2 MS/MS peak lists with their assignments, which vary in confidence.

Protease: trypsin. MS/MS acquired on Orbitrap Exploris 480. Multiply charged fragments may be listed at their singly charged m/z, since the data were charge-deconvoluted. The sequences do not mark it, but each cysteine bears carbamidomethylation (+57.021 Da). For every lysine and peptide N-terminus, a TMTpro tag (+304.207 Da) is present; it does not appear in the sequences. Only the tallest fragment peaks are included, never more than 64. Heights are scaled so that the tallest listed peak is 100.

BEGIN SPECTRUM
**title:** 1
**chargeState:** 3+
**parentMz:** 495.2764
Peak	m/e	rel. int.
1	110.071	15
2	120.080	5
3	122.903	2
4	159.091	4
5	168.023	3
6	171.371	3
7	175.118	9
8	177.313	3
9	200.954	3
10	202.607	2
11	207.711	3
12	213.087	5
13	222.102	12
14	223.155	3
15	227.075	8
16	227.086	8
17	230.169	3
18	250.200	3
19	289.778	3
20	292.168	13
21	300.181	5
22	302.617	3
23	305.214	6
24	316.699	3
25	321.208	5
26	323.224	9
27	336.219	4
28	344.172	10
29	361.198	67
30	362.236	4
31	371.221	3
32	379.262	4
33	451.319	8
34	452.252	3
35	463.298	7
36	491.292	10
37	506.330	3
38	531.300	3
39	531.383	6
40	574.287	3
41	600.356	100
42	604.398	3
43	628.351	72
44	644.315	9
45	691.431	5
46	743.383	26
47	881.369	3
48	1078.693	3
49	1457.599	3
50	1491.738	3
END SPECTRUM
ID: WHIVAPDWR
P(correct): 0.80
Fragment ions: Imm-H at 110.071, Imm-W at 159.091, y1 at 175.118, int PD at 213.087, tag ion at 305.214, y2-NH3 at 344.172, y2 at 361.198, b3^2 at 371.221, a1 at 463.298, b1 at 491.292, a2 at 600.356, b2 at 628.351, y5 at 644.315, y6 at 743.383

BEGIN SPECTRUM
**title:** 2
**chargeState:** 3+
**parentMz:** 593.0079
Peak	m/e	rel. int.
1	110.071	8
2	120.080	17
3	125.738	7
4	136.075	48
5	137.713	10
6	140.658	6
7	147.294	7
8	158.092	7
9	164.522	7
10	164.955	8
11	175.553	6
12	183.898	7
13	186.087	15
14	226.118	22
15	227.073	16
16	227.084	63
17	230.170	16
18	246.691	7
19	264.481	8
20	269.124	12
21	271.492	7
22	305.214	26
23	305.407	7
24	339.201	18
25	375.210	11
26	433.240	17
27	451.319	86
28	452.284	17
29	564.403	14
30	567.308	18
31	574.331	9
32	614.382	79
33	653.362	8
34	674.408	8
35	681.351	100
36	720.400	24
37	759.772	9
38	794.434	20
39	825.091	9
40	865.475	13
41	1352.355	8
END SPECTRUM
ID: FDNIANAIYK
P(correct): 0.95
Calculated monoisotopic mass: 1776.0067 Da
Intensity explained: 56%
Bonds covered: 7 of 9
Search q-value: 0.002
Fragment ions: Imm-F at 120.080, Imm-Y at 136.075, int AN-CO at 158.092, int AN at 186.087, tag ion at 305.214, y1 at 451.319, b1 at 452.284, b2 at 567.308, y2 at 614.382, a3 at 653.362, b3 at 681.351, b4 at 794.434, b5 at 865.475